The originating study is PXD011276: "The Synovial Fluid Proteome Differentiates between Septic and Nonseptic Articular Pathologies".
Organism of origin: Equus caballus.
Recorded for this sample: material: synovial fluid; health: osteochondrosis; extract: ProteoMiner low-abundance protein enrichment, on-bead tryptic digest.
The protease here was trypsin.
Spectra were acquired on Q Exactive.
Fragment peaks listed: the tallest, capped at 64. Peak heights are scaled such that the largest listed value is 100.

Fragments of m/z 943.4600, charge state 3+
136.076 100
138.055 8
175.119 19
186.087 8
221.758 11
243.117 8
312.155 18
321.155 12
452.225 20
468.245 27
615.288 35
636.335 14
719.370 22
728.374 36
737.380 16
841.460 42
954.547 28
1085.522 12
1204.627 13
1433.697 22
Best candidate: [Carbamidomethyl]-VPVDPATYGQFYGGDSYIILYNYR (70%)
Precursor neutral mass: 2827.358 Da
Assigned peaks:
136.076 100 imm. Y
138.055 8 unknown
175.119 19 y(1)
186.087 8 GQ internal
221.758 11 unknown
243.117 8 unknown
312.155 18 PVD internal
321.155 12 y(2)-NH3
452.225 20 y(3)
468.245 27 b(4)
615.288 35 y(4)
636.335 14 b(6)
719.370 22 b(7)-H2O
728.374 36 y(5)
737.380 16 b(7)
841.460 42 y(6)
954.547 28 y(7)
1085.522 12 b(10)
1204.627 13 y(9)
1433.697 22 y(12)